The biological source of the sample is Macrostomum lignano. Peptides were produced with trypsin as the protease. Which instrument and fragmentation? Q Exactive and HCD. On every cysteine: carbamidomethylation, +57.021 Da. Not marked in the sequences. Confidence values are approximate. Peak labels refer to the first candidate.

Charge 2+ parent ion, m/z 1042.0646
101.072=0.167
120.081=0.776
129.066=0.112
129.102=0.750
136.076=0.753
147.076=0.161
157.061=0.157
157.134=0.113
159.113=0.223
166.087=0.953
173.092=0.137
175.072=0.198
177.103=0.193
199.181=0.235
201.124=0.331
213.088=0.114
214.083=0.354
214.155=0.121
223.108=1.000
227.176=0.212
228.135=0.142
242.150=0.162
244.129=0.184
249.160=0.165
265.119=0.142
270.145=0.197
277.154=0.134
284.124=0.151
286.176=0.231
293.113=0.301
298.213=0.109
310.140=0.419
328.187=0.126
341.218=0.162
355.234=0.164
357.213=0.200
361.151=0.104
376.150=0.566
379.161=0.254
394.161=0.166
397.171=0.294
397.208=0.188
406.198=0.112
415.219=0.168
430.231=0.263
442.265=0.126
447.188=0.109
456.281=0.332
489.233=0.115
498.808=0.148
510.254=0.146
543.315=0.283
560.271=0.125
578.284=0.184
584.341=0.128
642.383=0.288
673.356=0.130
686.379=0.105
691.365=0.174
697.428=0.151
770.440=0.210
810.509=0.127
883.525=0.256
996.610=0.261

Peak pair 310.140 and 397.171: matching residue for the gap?
Observed difference: 87.031. Matching residue: serine (S). Residue mass: 87.032.

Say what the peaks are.
y1 (166.087) | y2 (223.108) | y3 (310.140) | y4 (397.171) | y5 (510.254) | b4 (430.231) | b5 (543.315) | b6 (642.383) | b7 (770.440) | b8 (883.525) | b9 (996.610) | b9++ (498.808) | y4-H2O (379.161) | b12-H2O++ (686.379) | a2 (159.113) | SS-CO internal (147.076) | SS-H2O internal (157.061) | TA internal (173.092) | SS internal (175.072) | LL-CO internal (199.181) | LS internal (201.124) | QL-CO internal (214.155) | LL internal (227.176) | VQ internal (228.135) | QL internal (242.150) | KD internal (244.129) | LY-CO internal (249.160) | YE-CO internal (265.119) | LY internal (277.154) | TAL internal (286.176) | YE internal (293.113) | ALL internal (298.213) | DLV internal (328.187) | LVQ internal (341.218) | QLL internal (355.234) | KDL internal (357.213) | YET-H2O internal (376.150) | YET internal (394.161) | LYE internal (406.198) | ETAL internal (415.219) | VKDL internal (456.281) | Imm-Q (101.072) | Imm-F (120.081) | Imm-Y (136.076)

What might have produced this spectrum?
SVKDLVQLLYETALLSSGF
Est. probability: 99%

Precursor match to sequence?
That is an error of -4.9 ppm, since the calculated m/z is 1042.0697.